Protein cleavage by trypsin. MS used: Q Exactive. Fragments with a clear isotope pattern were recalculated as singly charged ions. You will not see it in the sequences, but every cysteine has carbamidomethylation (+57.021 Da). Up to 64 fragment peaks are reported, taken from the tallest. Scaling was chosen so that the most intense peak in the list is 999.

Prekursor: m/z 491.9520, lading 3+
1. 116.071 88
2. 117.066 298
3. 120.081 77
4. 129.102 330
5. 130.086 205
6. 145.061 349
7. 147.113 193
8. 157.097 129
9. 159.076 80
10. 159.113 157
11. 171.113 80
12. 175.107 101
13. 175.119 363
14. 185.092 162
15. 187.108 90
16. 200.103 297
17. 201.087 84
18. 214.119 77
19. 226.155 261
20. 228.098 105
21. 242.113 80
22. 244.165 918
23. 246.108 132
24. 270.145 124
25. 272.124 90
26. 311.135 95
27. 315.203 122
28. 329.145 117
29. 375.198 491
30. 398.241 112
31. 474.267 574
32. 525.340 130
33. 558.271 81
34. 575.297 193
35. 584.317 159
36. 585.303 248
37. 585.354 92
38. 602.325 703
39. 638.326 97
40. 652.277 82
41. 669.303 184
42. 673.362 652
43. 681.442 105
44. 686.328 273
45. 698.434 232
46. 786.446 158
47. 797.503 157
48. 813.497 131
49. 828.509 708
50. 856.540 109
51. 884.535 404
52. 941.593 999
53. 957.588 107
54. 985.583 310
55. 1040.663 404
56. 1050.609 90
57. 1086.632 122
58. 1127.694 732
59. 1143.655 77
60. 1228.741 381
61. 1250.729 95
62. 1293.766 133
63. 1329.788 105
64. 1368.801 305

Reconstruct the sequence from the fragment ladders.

Precursor: m/z 491.9520; charge: 3+; neutral mass: 1472.834 Da.

y series, C-terminal end first, starting from the mass of water plus a proton (19.018):
y1 147.113: +128.095 = K
y2 244.165: +97.052 = P
y3 315.203: +71.038 = A
y5 525.340: +210.137 = possibly L/I + P (order not shown)
y6 681.442: +156.102 = R
y7 828.509: +147.067 = F
y8 941.593: +113.084 = L/I
y9 1040.663: +99.070 = V
y10 1127.694: +87.031 = S
y11 1228.741: +101.047 = T
y12 1329.788: +101.047 = T
The whole peptide (MH+) lies 144.05 above the last y ion, matching possibly G + S (order not shown)

b ladder from the N-terminus, baseline proton = 1.007:
b2 145.061: +144.054 = possibly G + S (order not shown)
b3 246.108: +101.047 = T

What the steps support is [gap 144.054]TTSVLFR[gap 210.137]APK; they leave the rest open. Any L could be I.

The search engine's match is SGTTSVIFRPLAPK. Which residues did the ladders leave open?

- SG: calculated 144.053, observed 144.054
- PL: calculated 210.137, observed 210.137
The peptide's calculated mass is 1472.835 Da.

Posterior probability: 99%
Annotation:
ion	m/z
y8	941.593
y2	244.165
y10	1127.694
y7	828.509
y9	1040.663
y11	1228.741
b2	145.061
y1-H2O	129.102
y13-H2O	1368.801
a2	117.066
y2-H2O	226.155
y1-NH3	130.086
y1	147.113
int SV-CO	159.113
b3	246.108
y5	525.340
y3	315.203
b4-H2O	329.145
b3-H2O	228.098
y12	1329.788
y6	681.442
int SV	187.108
int GT	159.076
F immonium	120.081